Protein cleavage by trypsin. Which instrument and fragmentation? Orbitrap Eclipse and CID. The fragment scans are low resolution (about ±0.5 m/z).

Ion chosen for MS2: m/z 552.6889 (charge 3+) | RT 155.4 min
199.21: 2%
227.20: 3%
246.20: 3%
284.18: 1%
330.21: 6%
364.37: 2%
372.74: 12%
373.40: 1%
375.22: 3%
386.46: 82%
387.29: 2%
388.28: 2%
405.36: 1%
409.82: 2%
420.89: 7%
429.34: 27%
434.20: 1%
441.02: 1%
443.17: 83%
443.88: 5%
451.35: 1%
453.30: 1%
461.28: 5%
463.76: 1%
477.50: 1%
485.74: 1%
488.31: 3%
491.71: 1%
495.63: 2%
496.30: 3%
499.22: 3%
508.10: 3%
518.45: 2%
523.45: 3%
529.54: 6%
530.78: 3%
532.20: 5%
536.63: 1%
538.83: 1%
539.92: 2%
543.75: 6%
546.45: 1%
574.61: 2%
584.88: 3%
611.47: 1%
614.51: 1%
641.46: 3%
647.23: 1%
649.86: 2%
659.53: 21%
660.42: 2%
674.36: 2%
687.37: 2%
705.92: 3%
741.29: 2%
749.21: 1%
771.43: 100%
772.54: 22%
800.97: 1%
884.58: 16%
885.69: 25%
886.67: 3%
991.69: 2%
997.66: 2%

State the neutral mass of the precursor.
First m/z − 1.00728, then × 3: 1655.045 Da.

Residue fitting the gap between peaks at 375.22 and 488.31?
The observed gap, 113.09, agrees with the residue mass of leucine or isoleucine (L/I), 113.08.

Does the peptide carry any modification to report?
Yes (a TMTpro tag on K2).

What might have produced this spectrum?
LK[TMTpro]LLLPWLEAR [99%]

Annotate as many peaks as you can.
246.20 -> y2, 330.21 -> b3 2+, 375.22 -> y3, 386.46 -> y6 2+, 443.17 -> y7 2+ or b5 2+, 488.31 -> y4, 584.88 -> b7 2+, 659.53 -> b3, 660.42 -> b3 13C, 705.92 -> b9 2+, 771.43 -> y6, 884.58 -> y7, 885.69 -> b5, 886.67 -> b5 13C

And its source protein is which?
Clathrin heavy chain 1 (CLTC, Q00610), residues 855 to 865.

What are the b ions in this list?
b3, b5, b7 and b9.